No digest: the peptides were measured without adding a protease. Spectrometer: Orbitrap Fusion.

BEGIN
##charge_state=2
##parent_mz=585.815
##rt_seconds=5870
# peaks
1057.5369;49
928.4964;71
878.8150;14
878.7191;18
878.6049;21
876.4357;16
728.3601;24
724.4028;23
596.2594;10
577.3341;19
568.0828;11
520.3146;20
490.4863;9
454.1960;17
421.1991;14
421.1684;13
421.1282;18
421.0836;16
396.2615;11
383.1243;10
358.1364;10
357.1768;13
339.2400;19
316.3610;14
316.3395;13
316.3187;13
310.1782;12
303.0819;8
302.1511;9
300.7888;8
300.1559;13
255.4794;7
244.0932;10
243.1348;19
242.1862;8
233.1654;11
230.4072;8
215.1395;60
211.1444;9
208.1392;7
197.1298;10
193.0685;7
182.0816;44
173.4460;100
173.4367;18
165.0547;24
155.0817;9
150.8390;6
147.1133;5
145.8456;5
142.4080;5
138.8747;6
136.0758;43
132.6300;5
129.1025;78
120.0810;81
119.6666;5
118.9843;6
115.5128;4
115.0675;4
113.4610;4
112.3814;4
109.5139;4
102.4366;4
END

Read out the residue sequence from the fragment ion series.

The precursor has m/z 585.815 and charge 2+, which gives a neutral mass of 1169.615 Da.

y ions: C-terminus first, starting mass water plus a proton (19.018):
y1 182.0816: +163.0638 = Y
y2 310.1782: +128.0966 = K
y4 520.3146: +210.1364 = tentatively L/I + P, order unknown
y5 577.3341: +57.0195 = G
y6 724.4028: +147.0687 = F
y8 928.4964: +204.0936 = tentatively F + G, order unknown
y9 1057.5369: +129.0405 = E
Step from the final y ion to the whole peptide (MH+): 113.09 = L/I

b ladder, starting at 1.007 for a proton, read from the N-terminus:
b2 243.1348: +242.1275 = tentatively E + L/I, or K + N, order unknown
b3 300.1559: +57.0211 = G

b 300.1559 plus y 724.4028 differs from the neutral mass plus two protons by 147.07 = F

From these steps alone: LEGFFG[210.1364]KY. Leu and Ile weigh the same, so both are written L.

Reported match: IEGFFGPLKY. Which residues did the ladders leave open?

PL weighs 210.137, for the gap of 210.1364.
Its calculated mass is 1169.612 Da, and the precursor gives 1169.615.

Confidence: 99%
Fragment annotation:
imm F 120.08
imm Y 136.08
y1 182.08
a2 215.14
b2 243.13
b3 300.16
internal FGP 302.15
y2 310.18
internal PLK 339.24
internal GPLK 396.26
y4 520.31
y5 577.33
y6 724.40
y8 928.50
y9 1057.54